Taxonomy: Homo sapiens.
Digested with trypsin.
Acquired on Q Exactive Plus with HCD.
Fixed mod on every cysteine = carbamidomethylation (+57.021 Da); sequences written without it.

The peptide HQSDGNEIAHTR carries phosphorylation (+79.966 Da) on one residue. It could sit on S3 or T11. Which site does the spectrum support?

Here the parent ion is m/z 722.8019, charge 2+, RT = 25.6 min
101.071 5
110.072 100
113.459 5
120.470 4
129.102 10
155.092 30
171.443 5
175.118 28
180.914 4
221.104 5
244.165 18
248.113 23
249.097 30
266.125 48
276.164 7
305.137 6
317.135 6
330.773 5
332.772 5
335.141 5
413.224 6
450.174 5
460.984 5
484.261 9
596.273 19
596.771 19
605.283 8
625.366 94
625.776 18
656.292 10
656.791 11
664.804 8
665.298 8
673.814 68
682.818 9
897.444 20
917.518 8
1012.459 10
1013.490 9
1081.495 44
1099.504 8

Modification site S3, peptide HQS[+79.9663]DGNEIAHTR. The assignment to S3 agrees with y2 at 276.164, y4 at 484.261 and y8 at 897.444, while the assignment to T11 does not.

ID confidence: firm, 99%
Fragment assignments:
ion	m/z
immonium Q	101.071
immonium H	110.072
y1	175.118
b2-H2O	248.113
b2-NH3	249.097
b2	266.125
y2	276.164
b3-H3PO4	335.141
y3	413.224
b4-H3PO4	450.174
y4	484.261
y11-H3PO4++	605.283
precursor-H3PO4++	673.814
y8	897.444
y10-H3PO4	1081.495